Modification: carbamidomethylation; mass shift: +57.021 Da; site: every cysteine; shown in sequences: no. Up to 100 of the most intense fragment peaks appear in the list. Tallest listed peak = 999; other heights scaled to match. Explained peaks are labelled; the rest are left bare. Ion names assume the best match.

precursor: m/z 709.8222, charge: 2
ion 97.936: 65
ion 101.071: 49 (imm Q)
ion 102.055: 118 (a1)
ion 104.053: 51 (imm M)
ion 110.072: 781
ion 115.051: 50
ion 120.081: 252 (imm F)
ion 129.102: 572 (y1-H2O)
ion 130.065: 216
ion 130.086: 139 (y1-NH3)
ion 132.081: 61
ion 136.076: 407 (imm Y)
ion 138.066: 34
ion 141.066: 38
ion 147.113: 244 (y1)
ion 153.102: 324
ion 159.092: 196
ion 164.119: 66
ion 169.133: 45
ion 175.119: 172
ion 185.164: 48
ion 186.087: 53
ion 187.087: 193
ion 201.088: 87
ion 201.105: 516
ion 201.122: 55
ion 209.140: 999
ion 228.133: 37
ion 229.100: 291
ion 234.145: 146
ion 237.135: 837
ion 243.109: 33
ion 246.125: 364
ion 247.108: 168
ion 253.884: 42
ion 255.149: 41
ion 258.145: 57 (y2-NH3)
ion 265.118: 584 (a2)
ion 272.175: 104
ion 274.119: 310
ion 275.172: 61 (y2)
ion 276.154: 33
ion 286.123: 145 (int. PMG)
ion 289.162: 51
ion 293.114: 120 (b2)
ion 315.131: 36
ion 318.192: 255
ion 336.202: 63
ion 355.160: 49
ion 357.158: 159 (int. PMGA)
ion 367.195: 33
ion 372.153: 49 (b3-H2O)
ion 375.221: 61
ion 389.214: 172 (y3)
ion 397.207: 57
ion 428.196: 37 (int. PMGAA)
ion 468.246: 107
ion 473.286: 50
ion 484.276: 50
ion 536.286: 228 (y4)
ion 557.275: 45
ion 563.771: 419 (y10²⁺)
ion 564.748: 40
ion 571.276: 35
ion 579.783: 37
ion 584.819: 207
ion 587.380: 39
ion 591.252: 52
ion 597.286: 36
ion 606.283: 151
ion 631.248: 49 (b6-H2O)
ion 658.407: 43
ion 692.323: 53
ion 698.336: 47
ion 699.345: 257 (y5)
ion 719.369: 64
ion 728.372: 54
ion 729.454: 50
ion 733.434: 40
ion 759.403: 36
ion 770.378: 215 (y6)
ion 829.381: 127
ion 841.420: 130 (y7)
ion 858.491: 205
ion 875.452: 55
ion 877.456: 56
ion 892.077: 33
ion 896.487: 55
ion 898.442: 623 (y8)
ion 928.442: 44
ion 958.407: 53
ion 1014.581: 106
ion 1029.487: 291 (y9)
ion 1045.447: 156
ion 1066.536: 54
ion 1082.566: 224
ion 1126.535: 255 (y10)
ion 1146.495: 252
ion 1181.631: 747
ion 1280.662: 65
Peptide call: EYPMGAAYFNQK - high
Elemental formula: C65H91N15O19S | Precursor mass error: -2.7 ppm | Intensity explained: 35% | Cleavages seen: 10 of 11 | Source protein: Complex 1 LYR protein domain-containing protein (NEMVEDRAFT_v1g177835, A7RH39) | Organism: Nematostella vectensis | Residues whose order the peaks leave open: E1-Y2

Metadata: Taxonomy: Nematostella vectensis. Digestion: trypsin. Measured on Q Exactive (HCD).